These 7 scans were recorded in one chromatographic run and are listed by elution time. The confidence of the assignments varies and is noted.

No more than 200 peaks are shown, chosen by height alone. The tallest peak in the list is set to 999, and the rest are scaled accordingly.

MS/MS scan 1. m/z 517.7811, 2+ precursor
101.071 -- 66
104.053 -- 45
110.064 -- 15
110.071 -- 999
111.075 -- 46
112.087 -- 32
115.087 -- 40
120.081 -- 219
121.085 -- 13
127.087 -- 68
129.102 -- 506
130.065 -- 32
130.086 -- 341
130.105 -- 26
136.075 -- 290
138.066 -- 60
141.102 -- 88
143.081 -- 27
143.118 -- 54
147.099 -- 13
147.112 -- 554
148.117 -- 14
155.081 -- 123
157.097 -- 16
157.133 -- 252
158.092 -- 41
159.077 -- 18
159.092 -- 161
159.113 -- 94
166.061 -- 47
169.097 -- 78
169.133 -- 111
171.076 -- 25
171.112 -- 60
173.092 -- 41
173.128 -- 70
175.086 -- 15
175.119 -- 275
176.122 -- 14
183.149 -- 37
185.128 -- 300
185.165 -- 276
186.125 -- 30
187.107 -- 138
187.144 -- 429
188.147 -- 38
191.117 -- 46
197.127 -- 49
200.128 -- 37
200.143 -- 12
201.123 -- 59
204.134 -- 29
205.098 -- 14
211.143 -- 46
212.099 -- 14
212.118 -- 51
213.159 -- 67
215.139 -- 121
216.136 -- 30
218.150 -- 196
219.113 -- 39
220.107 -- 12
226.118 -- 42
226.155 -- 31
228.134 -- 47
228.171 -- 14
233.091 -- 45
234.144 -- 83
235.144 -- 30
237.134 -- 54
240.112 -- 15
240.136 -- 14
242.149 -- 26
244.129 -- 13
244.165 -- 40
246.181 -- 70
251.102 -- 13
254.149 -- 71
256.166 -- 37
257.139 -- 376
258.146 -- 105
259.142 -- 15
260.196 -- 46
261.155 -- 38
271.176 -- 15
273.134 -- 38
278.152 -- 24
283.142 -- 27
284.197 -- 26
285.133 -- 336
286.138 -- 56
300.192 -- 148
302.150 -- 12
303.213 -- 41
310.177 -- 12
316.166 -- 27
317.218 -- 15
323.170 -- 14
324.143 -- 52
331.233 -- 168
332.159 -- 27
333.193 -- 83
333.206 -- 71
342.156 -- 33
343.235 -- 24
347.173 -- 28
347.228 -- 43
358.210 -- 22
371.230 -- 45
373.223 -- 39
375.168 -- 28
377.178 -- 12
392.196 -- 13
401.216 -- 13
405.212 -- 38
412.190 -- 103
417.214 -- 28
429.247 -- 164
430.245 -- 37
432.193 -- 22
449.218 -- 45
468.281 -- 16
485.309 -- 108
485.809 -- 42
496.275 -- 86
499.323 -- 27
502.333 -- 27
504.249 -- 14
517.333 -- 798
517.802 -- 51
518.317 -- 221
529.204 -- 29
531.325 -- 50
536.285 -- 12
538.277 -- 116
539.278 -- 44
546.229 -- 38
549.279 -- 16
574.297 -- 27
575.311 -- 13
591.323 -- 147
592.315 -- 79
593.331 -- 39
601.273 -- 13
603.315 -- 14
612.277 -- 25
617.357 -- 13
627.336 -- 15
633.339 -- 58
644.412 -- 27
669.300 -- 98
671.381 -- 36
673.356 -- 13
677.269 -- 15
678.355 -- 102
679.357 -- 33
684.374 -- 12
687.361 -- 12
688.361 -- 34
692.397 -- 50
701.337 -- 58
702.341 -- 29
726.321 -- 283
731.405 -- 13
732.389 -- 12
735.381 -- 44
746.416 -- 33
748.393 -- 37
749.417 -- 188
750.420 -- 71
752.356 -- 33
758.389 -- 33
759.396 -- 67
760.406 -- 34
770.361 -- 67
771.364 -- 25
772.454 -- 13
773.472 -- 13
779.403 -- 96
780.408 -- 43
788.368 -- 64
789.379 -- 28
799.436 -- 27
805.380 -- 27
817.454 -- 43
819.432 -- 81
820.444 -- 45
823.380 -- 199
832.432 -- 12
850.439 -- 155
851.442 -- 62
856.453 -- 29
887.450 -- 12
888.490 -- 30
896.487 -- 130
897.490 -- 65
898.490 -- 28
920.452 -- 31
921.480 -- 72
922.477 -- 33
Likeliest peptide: HFGPVYSVK as its M+1 isotope [confident, 99%]
Calculated monoisotopic mass: 1032.5393 Da
Intensity explained: 34%
Assigned peaks: 147.11 y1 +K | 246.18 y2 +V | 496.28 y4 +YS | 692.40 y6 +PV | 749.42 y7 +G | 896.49 y8 +F | 285.13 b2 +HF | 342.16 b3 +G | 220.11 b4²⁺ +P | 538.28 b5 +V | 701.34 b6 +Y | 788.37 b7 +S | 129.10 y1-H2O | 130.09 y1-NH3 | 228.17 y2-H2O | 731.41 y7-H2O | 732.39 y7-NH3 | 324.14 b3-H2O | 770.36 b7-H2O | 257.14 a2 | 254.15 int(GPV) | 302.15 int(FGP) | 401.22 int(FGPV) | 417.21 int(GPVY) | 110.07 immonium H | 120.08 immonium F | 136.08 immonium Y | 111.08 immonium H+i | 121.09 immonium F+i | 130.11 y1-H2O+i | 148.12 y1+i | 286.14 b2+i | 539.28 b5+i | 702.34 b6+i | 750.42 y7+i | 771.36 b7-H2O+i | 897.49 y8+i | 898.49 y8+2i

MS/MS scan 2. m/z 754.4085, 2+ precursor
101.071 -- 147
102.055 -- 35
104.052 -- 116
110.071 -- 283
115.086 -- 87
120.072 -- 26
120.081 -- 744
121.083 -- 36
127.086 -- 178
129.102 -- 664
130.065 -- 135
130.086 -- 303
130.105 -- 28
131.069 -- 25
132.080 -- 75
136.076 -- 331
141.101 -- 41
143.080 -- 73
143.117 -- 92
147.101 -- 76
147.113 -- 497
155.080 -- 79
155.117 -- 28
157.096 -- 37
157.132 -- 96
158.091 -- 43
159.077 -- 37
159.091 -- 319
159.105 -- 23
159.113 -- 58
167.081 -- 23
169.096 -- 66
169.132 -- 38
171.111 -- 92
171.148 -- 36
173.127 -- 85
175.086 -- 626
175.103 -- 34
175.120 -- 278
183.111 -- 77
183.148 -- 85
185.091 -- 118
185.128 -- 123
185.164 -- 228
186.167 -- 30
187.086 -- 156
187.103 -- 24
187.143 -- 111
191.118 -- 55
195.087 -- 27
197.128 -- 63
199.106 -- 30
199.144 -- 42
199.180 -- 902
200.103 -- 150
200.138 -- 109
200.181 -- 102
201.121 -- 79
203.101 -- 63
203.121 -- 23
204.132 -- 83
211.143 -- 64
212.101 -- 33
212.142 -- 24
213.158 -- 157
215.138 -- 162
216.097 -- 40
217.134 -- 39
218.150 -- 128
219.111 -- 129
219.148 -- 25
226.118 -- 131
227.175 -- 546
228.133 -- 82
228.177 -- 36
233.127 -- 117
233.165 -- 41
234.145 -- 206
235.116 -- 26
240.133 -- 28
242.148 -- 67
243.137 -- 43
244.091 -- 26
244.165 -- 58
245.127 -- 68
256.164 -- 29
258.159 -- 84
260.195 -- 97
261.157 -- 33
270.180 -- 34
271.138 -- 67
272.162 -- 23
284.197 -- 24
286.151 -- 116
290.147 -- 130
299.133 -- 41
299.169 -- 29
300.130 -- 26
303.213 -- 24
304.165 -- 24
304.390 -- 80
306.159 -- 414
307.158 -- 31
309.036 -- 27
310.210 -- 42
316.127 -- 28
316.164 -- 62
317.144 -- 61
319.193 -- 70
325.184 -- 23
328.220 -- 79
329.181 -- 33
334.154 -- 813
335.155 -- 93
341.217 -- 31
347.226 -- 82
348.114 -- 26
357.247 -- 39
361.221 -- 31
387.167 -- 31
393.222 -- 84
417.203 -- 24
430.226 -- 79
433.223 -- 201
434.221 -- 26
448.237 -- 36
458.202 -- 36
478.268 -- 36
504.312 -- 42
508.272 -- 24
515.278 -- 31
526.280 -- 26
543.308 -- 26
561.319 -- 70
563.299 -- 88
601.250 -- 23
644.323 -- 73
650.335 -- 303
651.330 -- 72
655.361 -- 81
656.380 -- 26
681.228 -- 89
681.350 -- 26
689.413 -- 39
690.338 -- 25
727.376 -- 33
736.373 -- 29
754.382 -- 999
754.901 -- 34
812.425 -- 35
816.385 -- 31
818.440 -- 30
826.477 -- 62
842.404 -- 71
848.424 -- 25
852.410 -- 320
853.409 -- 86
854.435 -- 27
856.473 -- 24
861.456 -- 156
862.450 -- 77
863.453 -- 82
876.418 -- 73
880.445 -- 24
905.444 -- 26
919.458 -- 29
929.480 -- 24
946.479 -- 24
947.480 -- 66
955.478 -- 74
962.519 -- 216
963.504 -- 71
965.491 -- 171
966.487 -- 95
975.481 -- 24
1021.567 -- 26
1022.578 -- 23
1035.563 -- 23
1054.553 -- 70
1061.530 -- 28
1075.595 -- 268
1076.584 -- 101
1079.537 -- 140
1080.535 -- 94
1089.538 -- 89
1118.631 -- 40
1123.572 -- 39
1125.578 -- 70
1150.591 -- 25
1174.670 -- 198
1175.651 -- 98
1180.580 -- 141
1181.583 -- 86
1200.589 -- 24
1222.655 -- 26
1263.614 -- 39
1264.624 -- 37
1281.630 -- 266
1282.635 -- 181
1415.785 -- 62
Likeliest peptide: ILTTNLW(ox)SSELSK [probable, 90%]
Calculated monoisotopic mass: 1506.7930 Da
Intensity explained: 30%
Assigned peaks: 147.11 y1 +K | 234.15 y2 +S | 347.23 y3 +L | 563.30 y5 +SE | 650.34 y6 +S | 852.41 y7 +W(ox) | 965.49 y8 +L | 1079.54 y9 +N | 1180.58 y10 +T | 1281.63 y11 +T | 227.18 b2 +IL | 328.22 b3 +T | 543.31 b5 +TN | 129.10 y1-H2O | 130.09 y1-NH3 | 947.48 y8-H2O | 1061.53 y9-H2O | 1263.61 y11-H2O | 310.21 b3-H2O | 526.28 b5-NH3 | 199.18 a2 | 299.13 int(TTN-H2O) | 317.14 int(TTN) | 329.18 int(TNL) | 430.23 int(LTTN) | 102.06 immonium E | 159.09 immonium W | 130.11 y1-H2O+i | 200.18 a2+i | 228.18 b2+i | 853.41 y7+i | 966.49 y8+i | 1080.54 y9+i | 1181.58 y10+i | 1264.62 y11-H2O+i | 1282.64 y11+i

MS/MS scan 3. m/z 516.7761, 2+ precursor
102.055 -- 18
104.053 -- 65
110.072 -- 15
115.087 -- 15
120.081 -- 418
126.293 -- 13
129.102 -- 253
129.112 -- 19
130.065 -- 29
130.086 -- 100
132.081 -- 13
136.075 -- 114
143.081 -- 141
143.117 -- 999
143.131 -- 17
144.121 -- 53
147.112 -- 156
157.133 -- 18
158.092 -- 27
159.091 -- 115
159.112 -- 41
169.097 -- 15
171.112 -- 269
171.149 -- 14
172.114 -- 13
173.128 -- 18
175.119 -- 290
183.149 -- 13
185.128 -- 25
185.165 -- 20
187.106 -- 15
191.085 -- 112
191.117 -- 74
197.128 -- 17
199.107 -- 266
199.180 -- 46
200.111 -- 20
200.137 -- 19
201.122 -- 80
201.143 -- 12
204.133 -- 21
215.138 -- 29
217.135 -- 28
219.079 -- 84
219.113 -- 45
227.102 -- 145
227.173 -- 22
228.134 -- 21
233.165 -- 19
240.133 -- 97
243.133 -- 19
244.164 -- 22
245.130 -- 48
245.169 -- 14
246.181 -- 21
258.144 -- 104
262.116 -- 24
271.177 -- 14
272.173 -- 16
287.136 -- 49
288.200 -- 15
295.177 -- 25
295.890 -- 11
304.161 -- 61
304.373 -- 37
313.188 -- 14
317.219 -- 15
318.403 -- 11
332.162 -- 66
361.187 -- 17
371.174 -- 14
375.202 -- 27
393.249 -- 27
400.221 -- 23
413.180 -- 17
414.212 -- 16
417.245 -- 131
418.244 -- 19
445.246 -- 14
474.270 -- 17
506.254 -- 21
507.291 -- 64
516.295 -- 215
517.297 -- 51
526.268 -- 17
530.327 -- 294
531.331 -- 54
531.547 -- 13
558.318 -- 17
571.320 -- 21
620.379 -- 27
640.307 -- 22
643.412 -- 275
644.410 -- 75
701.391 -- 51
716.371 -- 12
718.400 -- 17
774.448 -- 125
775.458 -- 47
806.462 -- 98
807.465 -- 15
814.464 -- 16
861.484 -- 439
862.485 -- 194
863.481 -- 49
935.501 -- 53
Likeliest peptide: PEWLNFVK [probable, 95%]
Calculated monoisotopic mass: 1031.5440 Da
Intensity explained: 25%
Assigned peaks: 147.11 y1 +K | 246.18 y2 +V | 393.25 y3 +F | 507.29 y4 +N | 620.38 y5 +L | 806.46 y6 +W | 935.50 y7 +E | 227.10 b2 +PE | 413.18 b3 +W | 526.27 b4 +L | 640.31 b5 +N | 129.10 y1-H2O | 130.09 y1-NH3 | 199.11 a2 | 361.19 int(NFV) | 375.20 int(LNF) | 414.21 int(WLN) | 474.27 int(LNFV) | 102.06 immonium E | 120.08 immonium F | 159.09 immonium W | 200.11 a2+i | 807.47 y6+i

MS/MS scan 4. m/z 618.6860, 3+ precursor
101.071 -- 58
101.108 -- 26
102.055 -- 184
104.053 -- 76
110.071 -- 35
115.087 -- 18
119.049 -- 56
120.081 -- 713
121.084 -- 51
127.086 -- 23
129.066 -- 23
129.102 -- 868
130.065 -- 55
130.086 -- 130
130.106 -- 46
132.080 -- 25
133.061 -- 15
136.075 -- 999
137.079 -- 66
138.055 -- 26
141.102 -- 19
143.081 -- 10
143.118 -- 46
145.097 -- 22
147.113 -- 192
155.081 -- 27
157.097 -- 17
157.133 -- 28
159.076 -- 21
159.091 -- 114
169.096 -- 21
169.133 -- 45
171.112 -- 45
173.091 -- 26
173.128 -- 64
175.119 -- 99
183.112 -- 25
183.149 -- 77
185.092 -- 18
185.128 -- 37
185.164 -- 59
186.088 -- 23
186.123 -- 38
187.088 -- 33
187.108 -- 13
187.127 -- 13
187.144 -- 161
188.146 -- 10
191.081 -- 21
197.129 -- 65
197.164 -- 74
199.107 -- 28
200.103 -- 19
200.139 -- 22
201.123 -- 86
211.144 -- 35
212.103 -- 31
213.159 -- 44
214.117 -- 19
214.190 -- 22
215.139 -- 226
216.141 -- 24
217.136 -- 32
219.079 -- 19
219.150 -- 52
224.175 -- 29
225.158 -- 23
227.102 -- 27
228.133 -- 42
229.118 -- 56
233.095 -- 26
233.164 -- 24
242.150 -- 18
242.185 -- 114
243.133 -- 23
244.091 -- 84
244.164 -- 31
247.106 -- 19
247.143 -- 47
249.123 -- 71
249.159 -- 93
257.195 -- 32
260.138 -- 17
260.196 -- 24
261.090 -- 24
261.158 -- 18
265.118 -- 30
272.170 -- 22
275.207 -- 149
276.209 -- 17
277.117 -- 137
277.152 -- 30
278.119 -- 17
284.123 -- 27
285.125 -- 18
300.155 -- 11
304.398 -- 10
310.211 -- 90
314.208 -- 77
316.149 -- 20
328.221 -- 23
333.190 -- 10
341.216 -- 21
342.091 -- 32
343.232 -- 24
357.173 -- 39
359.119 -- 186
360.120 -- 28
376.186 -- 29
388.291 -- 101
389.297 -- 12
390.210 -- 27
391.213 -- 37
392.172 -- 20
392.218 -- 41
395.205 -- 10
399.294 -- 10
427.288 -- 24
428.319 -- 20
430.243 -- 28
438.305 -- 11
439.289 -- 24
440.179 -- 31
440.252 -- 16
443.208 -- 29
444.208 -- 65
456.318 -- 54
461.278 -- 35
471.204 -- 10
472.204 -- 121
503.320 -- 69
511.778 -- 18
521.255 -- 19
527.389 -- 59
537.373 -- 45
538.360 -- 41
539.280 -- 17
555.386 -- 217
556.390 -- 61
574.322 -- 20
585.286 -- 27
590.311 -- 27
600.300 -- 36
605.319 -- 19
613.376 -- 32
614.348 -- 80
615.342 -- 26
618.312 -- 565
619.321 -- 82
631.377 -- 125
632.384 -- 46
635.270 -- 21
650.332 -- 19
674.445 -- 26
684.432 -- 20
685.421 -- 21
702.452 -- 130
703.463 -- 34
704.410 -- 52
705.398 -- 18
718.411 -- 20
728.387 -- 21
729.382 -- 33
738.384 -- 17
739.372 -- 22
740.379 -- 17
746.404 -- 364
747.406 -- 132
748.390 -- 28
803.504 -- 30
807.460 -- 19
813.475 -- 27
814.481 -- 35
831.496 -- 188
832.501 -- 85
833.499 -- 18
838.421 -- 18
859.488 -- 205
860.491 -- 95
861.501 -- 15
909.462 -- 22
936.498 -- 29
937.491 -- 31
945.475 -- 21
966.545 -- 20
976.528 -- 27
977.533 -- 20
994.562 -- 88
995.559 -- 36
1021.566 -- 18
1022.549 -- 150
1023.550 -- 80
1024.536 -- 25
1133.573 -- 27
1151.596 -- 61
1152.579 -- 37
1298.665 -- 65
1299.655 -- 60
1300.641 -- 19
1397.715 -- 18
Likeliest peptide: KLTLVFEYLDQDLKK as its M+1 isotope [confident, 99%]
Calculated monoisotopic mass: 1852.0346 Da
Intensity explained: 68%
Protein match: Cyclin-dependent kinase 2 homolog (PCOR1329_LOCUS55208, A0ABN9V9I5)
Residues: 40-54
Assigned peaks: 147.11 y1 +K | 275.21 y2 +K | 388.29 y3 +L | 503.32 y4 +D | 631.38 y5 +Q | 746.40 y6 +D | 859.49 y7 +L | 430.24 y7²⁺ | 1022.55 y8 +Y | 511.78 y8²⁺ | 1151.60 y9 +E | 1298.67 y10 +F | 1397.72 y11 +V | 242.19 b2 +KL | 343.23 b3 +T | 456.32 b4 +L | 555.39 b5 +V | 702.45 b6 +F | 831.50 b7 +E | 994.56 b8 +Y | 129.10 y1-H2O | 130.09 y1-NH3 | 257.20 y2-H2O | 614.35 y5-NH3 | 728.39 y6-H2O | 729.38 y6-NH3 | 1133.57 y9-H2O | 224.18 b2-H2O | 225.16 b2-NH3 | 438.31 b4-H2O | 439.29 b4-NH3 | 537.37 b5-H2O | 538.36 b5-NH3 | 685.42 b6-NH3 | 101.11 a1 | 214.19 a2 | 428.32 a4 | 527.39 a5 | 803.50 a7 | 185.16 int(LV-CO) | 187.14 int(LT-CO) | 197.13 int(LT-H2O) | 201.12 int(LD-CO) | 213.16 int(LV) | 215.14 int(LT) | 219.15 int(VF-CO) | 229.12 int(LD) | 244.09 int(DQ) | 247.14 int(VF) | 249.12 int(FE-CO) | 249.16 int(YL-CO) | 277.12 int(FE) | 277.15 int(YL) | 310.21 int(LTL-H2O) | 314.21 int(TLV) | 328.22 int(LTL) | 359.12 int(DQD) | 376.19 int(VFE) | 427.29 int(LTLV) | 440.18 int(FEY) | 461.28 int(TLVF) | 472.20 int(LDQD) | 101.07 immonium Q | 102.06 immonium E | 120.08 immonium F | 136.08 immonium Y | 121.08 immonium F+i | 130.11 y1-H2O+i | 137.08 immonium Y+i | 188.15 int(LT-CO)+i | 216.14 int(LT)+i | 276.21 y2+i | 278.12 int(FE)+i | 360.12 int(DQD)+i | 389.30 y3+i | 556.39 b5+i | 632.38 y5+i | 747.41 y6+i | 832.50 b7+i | 833.50 b7+2i | 860.49 y7+i | 861.50 y7+2i | 995.56 b8+i | 1023.55 y8+i

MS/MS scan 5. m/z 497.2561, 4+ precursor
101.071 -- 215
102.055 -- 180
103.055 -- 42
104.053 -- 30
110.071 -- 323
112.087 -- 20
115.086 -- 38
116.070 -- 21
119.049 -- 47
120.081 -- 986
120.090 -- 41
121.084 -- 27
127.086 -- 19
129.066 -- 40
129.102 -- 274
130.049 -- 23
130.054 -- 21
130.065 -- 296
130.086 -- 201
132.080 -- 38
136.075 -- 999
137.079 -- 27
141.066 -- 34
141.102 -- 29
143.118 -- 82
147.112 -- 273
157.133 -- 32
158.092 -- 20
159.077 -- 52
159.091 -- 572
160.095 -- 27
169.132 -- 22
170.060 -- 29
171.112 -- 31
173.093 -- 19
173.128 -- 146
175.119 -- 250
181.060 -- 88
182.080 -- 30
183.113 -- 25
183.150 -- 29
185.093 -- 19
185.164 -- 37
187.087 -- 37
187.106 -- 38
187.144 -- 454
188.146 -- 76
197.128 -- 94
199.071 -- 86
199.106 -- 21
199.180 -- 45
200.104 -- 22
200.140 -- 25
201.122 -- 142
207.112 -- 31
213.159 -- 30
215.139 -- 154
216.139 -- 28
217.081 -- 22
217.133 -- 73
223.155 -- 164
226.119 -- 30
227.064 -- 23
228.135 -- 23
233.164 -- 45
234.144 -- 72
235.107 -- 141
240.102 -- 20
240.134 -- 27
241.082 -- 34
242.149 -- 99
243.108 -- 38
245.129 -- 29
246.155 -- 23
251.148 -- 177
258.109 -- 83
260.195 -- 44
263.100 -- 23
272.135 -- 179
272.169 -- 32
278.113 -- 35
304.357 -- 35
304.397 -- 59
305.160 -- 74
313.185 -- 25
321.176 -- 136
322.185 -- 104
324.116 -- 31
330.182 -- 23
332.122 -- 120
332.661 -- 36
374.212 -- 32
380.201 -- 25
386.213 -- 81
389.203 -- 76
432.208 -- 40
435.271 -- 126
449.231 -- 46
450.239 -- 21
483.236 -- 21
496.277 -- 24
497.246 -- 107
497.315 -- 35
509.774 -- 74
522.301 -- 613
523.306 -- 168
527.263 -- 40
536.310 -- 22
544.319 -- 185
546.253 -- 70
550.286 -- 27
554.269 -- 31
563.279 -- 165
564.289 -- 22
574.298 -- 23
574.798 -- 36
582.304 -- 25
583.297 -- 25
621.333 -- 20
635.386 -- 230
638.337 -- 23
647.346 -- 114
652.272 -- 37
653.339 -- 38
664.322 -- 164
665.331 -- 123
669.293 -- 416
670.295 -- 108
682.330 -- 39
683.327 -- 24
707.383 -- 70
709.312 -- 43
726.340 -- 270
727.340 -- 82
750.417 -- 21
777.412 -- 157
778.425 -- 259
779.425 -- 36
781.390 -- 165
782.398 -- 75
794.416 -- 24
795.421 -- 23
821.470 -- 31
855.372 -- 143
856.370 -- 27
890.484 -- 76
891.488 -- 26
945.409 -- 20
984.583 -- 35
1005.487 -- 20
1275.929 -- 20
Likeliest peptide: HVFE(me)HLLQEIYNQSSK [unlikely, 30%]
Assigned peaks: 147.11 y1 +K | 234.14 y2 +S | 321.18 y3 +S | 449.23 y4 +Q | 563.28 y5 +N | 726.34 y6 +Y | 527.26 b4 | 664.32 b5 +H | 332.66 b5²⁺ | 777.41 b6 +L | 389.20 b6²⁺ | 890.48 b7 +L | 509.77 b8²⁺ +Q | 574.30 b9²⁺ +E | 129.10 y1-H2O | 130.09 y1-NH3 | 432.21 y4-NH3 | 546.25 y5-NH3 | 709.31 y6-NH3 | 653.34 y11-NH3²⁺ | 380.20 b6-H2O²⁺ | 101.07 immonium Q | 102.06 immonium E | 110.07 immonium H | 120.08 immonium F | 136.08 immonium Y | 121.08 immonium F+i | 137.08 immonium Y+i | 450.24 y4+i | 665.33 b5+i | 727.34 y6+i | 891.49 b7+i

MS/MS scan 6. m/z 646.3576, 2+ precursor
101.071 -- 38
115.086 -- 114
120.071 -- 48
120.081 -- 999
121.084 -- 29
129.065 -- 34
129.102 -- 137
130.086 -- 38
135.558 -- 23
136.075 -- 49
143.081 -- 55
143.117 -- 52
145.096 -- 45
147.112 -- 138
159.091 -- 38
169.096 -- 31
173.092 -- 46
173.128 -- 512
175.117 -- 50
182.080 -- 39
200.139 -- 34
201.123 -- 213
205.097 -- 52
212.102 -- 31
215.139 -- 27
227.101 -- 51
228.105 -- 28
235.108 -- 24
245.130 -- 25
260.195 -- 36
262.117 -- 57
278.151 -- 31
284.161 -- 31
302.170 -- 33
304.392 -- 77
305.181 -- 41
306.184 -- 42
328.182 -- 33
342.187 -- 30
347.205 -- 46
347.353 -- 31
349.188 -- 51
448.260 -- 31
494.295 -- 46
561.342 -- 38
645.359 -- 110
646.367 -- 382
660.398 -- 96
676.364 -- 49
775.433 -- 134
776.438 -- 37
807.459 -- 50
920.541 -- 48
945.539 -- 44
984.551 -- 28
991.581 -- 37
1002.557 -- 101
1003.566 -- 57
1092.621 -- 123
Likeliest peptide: AAFGGIVDIVAMK [confident, 99%]
Calculated monoisotopic mass: 1290.7006 Da
Intensity explained: 45%
Protein match: RRM domain-containing protein (PCOR1329_LOCUS14800, A0ABN9QTI7)
Residues: 38-50
Assigned peaks: 147.11 y1 +K | 278.15 y2 +M | 349.19 y3 +A | 448.26 y4 +V | 561.34 y5 +I | 676.36 y6 +D | 775.43 y7 +V | 945.54 y9 +GI | 1002.56 y10 +G | 143.08 b2 +AA | 129.10 y1-H2O | 130.09 y1-NH3 | 984.55 y10-H2O | 115.09 a2 | 205.10 int(FG) | 262.12 int(FGG) | 328.18 int(IVD) | 120.08 immonium F | 121.08 immonium F+i | 776.44 y7+i | 1003.57 y10+i

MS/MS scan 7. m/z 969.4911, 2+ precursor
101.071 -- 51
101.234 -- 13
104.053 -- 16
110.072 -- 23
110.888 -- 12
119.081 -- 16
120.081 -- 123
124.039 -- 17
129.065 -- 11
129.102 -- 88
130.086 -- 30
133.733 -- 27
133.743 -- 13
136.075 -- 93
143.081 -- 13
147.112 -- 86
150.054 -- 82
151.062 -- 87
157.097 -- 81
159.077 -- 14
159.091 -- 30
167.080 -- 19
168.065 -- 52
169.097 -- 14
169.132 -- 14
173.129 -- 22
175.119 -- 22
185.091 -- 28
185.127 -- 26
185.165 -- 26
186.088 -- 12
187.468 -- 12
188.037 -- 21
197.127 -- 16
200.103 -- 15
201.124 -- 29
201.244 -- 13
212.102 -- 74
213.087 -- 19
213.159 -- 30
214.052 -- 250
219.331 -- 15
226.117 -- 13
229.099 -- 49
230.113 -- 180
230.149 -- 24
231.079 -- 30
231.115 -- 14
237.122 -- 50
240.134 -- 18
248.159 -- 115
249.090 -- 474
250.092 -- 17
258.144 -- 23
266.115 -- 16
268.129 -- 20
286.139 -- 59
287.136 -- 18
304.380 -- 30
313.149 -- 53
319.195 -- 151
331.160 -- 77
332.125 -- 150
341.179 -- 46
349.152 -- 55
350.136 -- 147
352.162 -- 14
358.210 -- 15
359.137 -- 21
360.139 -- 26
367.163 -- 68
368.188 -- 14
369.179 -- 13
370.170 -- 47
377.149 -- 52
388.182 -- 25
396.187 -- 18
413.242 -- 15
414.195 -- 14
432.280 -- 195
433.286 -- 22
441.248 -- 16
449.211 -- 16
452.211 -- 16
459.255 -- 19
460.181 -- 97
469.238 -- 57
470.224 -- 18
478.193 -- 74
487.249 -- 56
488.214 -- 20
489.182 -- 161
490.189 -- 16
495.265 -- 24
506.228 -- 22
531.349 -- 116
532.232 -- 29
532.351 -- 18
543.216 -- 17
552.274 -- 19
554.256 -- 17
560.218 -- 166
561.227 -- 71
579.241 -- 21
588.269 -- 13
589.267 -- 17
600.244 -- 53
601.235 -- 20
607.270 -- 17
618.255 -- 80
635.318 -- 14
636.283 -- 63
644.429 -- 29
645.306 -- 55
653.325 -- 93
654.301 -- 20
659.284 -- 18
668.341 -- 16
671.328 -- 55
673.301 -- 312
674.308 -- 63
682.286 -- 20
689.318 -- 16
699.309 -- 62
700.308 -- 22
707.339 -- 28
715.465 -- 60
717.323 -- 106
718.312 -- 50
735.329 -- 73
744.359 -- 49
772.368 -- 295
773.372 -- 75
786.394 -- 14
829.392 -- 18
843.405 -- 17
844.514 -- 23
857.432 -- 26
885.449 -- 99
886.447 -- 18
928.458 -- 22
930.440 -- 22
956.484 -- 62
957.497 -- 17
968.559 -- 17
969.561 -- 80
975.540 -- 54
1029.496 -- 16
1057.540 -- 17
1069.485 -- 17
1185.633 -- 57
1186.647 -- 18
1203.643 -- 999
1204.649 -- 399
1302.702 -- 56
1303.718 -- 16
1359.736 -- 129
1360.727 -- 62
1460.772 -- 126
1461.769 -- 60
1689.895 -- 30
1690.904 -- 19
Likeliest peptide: unassigned

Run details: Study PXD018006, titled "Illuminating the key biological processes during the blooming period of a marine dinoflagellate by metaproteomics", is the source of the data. Sample species: Prorocentrum donghaiense. The sample: material: cells (field phytoplankton); setting: coastal sea, dinoflagellate bloom area; extract: tryptic peptides, high-pH reversed-phase fraction. The protein sample was treated with trypsin for digestion. Acquisition: HCD on Q Exactive HF.